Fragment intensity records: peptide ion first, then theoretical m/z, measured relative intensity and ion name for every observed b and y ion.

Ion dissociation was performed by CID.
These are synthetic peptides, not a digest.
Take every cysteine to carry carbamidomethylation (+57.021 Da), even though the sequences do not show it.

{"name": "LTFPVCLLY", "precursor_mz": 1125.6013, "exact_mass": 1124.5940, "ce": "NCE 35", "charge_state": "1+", "moz": [558.33, 568.28, 718.36, 764.40, 831.44, 911.47, 944.53], "height": [4, 10, 10, 100, 33, 75, 52], "label": ["b5", "y4", "b6", "y6", "b7", "y7", "b8"]}

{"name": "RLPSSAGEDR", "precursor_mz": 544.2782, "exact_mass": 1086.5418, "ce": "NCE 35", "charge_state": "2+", "moz": [175.12, 270.19, 290.15, 409.69, 454.28, 466.23, 476.21, 612.35, 634.28, 669.37, 721.31, 798.41, 818.36, 913.44, 931.45], "height": [31, 7, 62, 7, 4, 2, 3, 10, 5, 10, 4, 100, 46, 74, 29], "label": ["y1", "b2", "y2", "y8²⁺", "b4", "y9²⁺", "y4", "b6", "y6", "b7", "y7", "b8", "y8", "b9", "y9"]}

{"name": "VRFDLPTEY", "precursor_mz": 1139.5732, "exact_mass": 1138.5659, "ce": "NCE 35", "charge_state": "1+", "moz": [403.25, 509.22, 518.27, 622.31, 631.36, 829.46, 958.50, 1040.50], "height": [2, 11, 100, 2, 35, 4, 43, 1], "label": ["b3", "y4", "b4", "y5", "b5", "b7", "b8", "y8"]}

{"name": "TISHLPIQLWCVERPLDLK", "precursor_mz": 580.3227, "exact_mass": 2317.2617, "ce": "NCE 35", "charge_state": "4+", "moz": [215.14, 260.20, 276.66, 302.17, 323.86, 325.19, 371.23, 375.22, 377.21, 381.73, 435.76, 439.23, 445.76, 476.93, 485.29, 488.31, 502.30, 519.61, 552.31, 557.31, 565.31, 585.36, 589.66, 595.34, 610.99, 627.35, 648.69, 649.37, 658.34, 673.04, 675.36, 687.03, 702.05, 714.89, 724.89, 739.75, 741.46, 762.45, 778.92, 789.41, 835.46, 867.46, 870.50, 883.98, 890.51, 915.99, 940.53, 1003.59], "height": [5, 14, 2, 2, 2, 5, 2, 1, 1, 9, 2, 10, 37, 12, 6, 6, 22, 15, 33, 14, 50, 4, 6, 11, 4, 5, 3, 9, 68, 6, 6, 9, 100, 61, 8, 13, 29, 22, 49, 3, 3, 16, 6, 3, 9, 1, 2, 5], "label": ["b2", "y2", "b5²⁺", "b3", "y8³⁺", "b6²⁺", "y6²⁺", "y3", "y9³⁺", "b7²⁺", "y7²⁺", "b4", "b8²⁺", "y11³⁺", "y8²⁺", "y4", "b9²⁺", "y12³⁺", "b5", "y13³⁺", "y9²⁺", "y5", "y14³⁺", "b10²⁺", "b15³⁺", "y15³⁺", "b16³⁺", "b6", "y10²⁺", "y16³⁺", "b11²⁺", "b17³⁺", "y17³⁺", "y11²⁺", "b12²⁺", "y18³⁺", "y6", "b7", "y12²⁺", "b13²⁺", "y13²⁺", "b14²⁺", "y7", "y14²⁺", "b8", "b15²⁺", "y15²⁺", "b9"]}

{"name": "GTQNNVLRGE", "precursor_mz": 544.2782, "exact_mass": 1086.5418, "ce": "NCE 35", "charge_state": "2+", "moz": [159.08, 205.08, 287.14, 344.19, 361.18, 401.18, 442.24, 465.24, 470.75, 474.27, 515.22, 515.77, 573.34, 614.29, 687.38, 727.37, 801.42, 883.47, 929.48, 940.50], "height": [1, 23, 4, 3, 100, 8, 48, 75, 26, 94, 74, 24, 35, 33, 44, 35, 38, 69, 7, 12], "label": ["b2", "y2", "b3", "y6²⁺", "y3", "b4", "b8²⁺", "y8²⁺", "b9²⁺", "y4", "b5", "y9²⁺", "y5", "b6", "y6", "b7", "y7", "b8", "y8", "b9"]}

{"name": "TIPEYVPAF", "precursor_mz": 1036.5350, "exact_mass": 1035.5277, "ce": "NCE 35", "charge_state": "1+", "moz": [334.18, 433.24, 596.31, 604.30, 703.37, 800.42, 822.40, 871.46], "height": [6, 5, 2, 4, 100, 2, 71, 11], "label": ["y3", "y4", "y5", "b5", "b6", "b7", "y7", "b8"]}

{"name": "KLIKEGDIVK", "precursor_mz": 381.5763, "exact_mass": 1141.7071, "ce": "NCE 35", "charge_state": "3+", "moz": [147.11, 178.14, 242.19, 246.18, 355.27, 359.27, 394.73, 449.27, 451.27, 483.37, 498.81, 507.81, 531.31, 660.36, 788.45], "height": [16, 5, 5, 11, 11, 21, 16, 5, 42, 5, 11, 100, 11, 11, 5], "label": ["y1", "b3²⁺", "b2", "y2", "b3", "y3", "y7²⁺", "b8²⁺", "y8²⁺", "b4", "b9²⁺", "y9²⁺", "y5", "y6", "y7"]}

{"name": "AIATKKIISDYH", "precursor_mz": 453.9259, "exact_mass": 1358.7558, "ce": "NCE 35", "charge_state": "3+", "moz": [156.08, 185.13, 319.14, 363.75, 434.17, 438.23, 502.28, 521.32, 552.81, 588.32, 613.40, 634.28, 644.87, 747.37], "height": [2, 6, 11, 1, 1, 1, 2, 28, 9, 100, 2, 4, 2, 2], "label": ["y1", "b2", "y2", "b7²⁺", "y3", "y7²⁺", "y8²⁺", "b10²⁺", "y9²⁺", "y10²⁺", "b6", "y5", "y11²⁺", "y6"]}

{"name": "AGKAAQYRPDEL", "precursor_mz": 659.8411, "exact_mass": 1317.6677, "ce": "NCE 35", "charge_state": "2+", "moz": [257.16, 261.14, 328.20, 396.70, 399.24, 423.73, 460.73, 472.26, 473.22, 496.25, 527.29, 529.77, 531.76, 594.29, 595.81, 624.32, 629.33, 690.36, 792.39, 846.46, 920.45, 991.48, 1058.54, 1062.52], "height": [11, 2, 34, 4, 25, 9, 4, 12, 36, 38, 21, 66, 7, 59, 45, 55, 61, 18, 64, 54, 52, 100, 7, 77], "label": ["b3", "y2", "b4", "y6²⁺", "b5", "b8²⁺", "y7²⁺", "b9²⁺", "y4", "y8²⁺", "b6", "b10²⁺", "y9²⁺", "b11²⁺", "y10²⁺", "y11²⁺", "y5", "b7", "y6", "b8", "y7", "y8", "b10", "y9"]}